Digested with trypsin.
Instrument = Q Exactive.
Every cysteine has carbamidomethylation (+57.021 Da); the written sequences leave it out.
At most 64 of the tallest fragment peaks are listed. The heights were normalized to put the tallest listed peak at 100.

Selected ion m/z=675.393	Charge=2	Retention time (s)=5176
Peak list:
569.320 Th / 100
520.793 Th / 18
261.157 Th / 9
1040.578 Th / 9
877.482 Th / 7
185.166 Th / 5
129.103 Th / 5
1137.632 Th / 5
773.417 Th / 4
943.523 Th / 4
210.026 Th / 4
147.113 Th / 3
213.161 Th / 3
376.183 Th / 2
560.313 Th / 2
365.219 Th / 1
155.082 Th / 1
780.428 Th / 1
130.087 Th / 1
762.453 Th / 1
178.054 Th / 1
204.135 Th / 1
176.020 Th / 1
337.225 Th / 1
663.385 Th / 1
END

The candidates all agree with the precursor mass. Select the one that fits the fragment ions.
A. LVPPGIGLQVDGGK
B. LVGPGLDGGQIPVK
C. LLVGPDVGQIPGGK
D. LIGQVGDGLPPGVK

LVPPGIGLQVDGGK, labeled A. Matched b and y ions stand at 11 for A, 4 for B, 3 for C and 1 for D.

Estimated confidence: secure, 99%
Explained peaks:
y1	147.113
y2	204.135
y3	261.157
y4	376.183
y8	773.417
y10	943.523
y11	1040.578
y11^2	520.793
y12	1137.632
y12^2	569.320
b2	213.161
y1-H2O	129.103
y1-NH3	130.087
y12-H2O^2	560.313
a2	185.166
internal PG	155.082
internal PPGI	365.219